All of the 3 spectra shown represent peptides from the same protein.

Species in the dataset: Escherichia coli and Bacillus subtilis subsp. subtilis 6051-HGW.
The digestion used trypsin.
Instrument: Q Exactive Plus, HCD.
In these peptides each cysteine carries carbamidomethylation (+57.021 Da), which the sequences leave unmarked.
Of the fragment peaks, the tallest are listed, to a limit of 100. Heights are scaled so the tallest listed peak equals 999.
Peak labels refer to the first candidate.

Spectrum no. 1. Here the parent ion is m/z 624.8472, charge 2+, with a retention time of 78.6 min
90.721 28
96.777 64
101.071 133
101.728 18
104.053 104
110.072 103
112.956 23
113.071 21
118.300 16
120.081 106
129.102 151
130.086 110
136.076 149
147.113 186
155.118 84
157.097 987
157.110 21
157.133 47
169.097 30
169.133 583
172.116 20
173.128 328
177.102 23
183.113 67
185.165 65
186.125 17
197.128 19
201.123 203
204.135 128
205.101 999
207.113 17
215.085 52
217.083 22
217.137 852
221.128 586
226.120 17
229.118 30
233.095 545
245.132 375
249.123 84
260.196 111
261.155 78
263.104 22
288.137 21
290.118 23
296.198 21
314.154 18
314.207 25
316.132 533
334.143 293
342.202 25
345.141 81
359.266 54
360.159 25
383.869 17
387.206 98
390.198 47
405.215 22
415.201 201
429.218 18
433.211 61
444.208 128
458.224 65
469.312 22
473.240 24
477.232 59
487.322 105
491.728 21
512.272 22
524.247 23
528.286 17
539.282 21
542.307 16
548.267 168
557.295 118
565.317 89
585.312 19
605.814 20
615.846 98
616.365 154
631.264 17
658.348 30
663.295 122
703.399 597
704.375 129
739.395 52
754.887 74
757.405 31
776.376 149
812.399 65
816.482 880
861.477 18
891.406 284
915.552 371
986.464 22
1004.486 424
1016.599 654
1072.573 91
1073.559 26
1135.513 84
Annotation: y1 +K = 147.113, y2 +I = 260.196, y3 +V = 359.266, y4 +Q = 487.322, y5 +E = 616.365, y6 +S = 703.399, y7 +I = 816.482, y8 +V = 915.552, y9 +T = 1016.599, b2 +TM = 233.095, b3 +T = 334.143, b4 +V = 433.211, y1-H2O = 129.102, y1-NH3 = 130.086, y4-H2O = 469.312, y10-H2O²⁺ = 565.317, b2-H2O = 215.085, b3-H2O = 316.132, b4-H2O = 415.201, b5-H2O = 528.286, a2 = 205.101, a4 = 405.215, prec-H2O²⁺ = 615.846, internal TV-CO = 173.128, internal TV-H2O = 183.113, internal TV = 201.123, internal SE = 217.083, internal TVI-H2O = 296.198, internal TVI = 314.207, internal SEQ = 345.141, internal SEQV = 444.208, internal ISEQ = 458.224, imm. Q = 101.071, imm. M = 104.053
Putative peptide: TMTVISEQVIK [almost certain, 99%]
Likely co-fragmented peptide: IMIDLDGTENK (2+), giving b2 = 245.132, y2 = 261.155, y3 = 390.198, b4 = 473.240, y5 = 548.267, y6 = 663.295, y7 = 776.376, y8 = 891.406, y9 = 1004.486

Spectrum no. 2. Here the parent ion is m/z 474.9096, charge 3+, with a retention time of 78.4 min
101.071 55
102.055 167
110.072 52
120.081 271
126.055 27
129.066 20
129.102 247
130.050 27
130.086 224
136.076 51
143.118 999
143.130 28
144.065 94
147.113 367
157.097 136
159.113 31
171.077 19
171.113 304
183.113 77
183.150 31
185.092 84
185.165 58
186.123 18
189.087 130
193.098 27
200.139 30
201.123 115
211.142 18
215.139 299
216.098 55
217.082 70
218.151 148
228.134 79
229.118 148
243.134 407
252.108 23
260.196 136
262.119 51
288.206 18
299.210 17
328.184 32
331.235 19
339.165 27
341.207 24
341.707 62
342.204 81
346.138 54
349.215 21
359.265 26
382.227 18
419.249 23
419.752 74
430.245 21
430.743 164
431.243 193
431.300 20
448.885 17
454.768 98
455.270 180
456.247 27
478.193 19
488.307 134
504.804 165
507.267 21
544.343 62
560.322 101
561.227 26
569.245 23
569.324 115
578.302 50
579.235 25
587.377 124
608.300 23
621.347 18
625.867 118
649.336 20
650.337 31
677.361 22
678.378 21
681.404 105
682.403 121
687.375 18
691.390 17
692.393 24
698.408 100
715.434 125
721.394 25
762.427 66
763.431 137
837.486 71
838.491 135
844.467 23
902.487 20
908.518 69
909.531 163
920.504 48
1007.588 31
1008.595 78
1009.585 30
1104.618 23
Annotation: y1 +K = 147.113, y2 +I = 260.196, y3 +V = 359.265, y4 +E = 488.307, y5 +V = 587.377, y6 +Q = 715.434, b2 +DT = 217.082, b4 +FN = 478.193, b5 +T = 579.235, y1-H2O = 129.102, y1-NH3 = 130.086, y6-NH3 = 698.408, y6-H2O²⁺ = 349.215, b3-H2O = 346.138, b5-H2O = 561.227, a2 = 189.087, internal VEV = 328.184, internal EVI = 342.204, internal QVEV = 456.247, imm. Q = 101.071, imm. E = 102.055, imm. F = 120.081
Putative peptide: DTFNTEQVEVIK [almost certain, 99%]

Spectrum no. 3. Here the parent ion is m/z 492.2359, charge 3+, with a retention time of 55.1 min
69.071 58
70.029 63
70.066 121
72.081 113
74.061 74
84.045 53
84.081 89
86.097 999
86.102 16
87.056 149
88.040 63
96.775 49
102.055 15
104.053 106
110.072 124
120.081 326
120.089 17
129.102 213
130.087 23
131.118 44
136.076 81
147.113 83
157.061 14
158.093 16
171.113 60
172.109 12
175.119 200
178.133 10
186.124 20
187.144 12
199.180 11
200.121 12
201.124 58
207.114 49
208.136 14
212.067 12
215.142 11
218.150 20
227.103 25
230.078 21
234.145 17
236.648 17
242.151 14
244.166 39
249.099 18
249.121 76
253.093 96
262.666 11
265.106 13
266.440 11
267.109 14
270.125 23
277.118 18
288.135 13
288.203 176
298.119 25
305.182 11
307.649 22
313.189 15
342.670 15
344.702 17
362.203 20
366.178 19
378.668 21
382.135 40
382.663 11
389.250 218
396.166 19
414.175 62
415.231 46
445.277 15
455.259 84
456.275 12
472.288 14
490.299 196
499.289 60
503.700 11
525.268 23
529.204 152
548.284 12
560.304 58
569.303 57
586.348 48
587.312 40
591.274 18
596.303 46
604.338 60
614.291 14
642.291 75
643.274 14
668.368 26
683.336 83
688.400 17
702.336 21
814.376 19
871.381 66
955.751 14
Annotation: y1 +R = 175.119, y2 +I = 288.203, y3 +T = 389.250, y4 +T = 490.299, y5 +N = 604.338, b2 +FE = 277.118, b3 +H = 414.175, b4 +D = 529.204, b4²⁺ = 265.106, b5 +I = 642.291, b6²⁺ +N = 378.668, y1-NH3 = 158.093, y3-H2O²⁺ = 186.124, y4-H2O = 472.288, y4-H2O²⁺ = 236.648, y5-NH3 = 587.312, y6-NH3 = 702.336, y10-NH3²⁺ = 591.274, b3-H2O = 396.166, a2 = 249.121, a5 = 614.291, internal ND = 230.078, internal EH-H2O = 249.099, internal HD = 253.093, internal EH = 267.109, internal HDI = 366.178, internal EHD = 382.135, imm. T = 74.061, imm. E-H2O = 84.045, imm. L/I = 86.097, imm. N = 87.056, imm. D = 88.040, imm. E = 102.055, imm. H = 110.072, imm. F = 120.081
Putative peptide: FEHDINDNTTIR [almost certain, 99%]
Likely co-fragmented peptide: IGMSAYGASK (2+), giving y1 = 147.113, b2 = 171.113, y2 = 234.145, y3 = 305.182, y4 = 362.203, y5 = 525.268, y6 = 596.303, y7 = 683.336, y8 = 814.376

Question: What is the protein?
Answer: Catecholate siderophore receptor Fiu (fiu, Q8X7W7, Escherichia coli).

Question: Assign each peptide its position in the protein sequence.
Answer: TMTVISEQVIK (74-84), DTFNTEQVEVIK (143-154), FEHDINDNTTIR (314-325).

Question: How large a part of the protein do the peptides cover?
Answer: Coverage 5% (35/760 residues).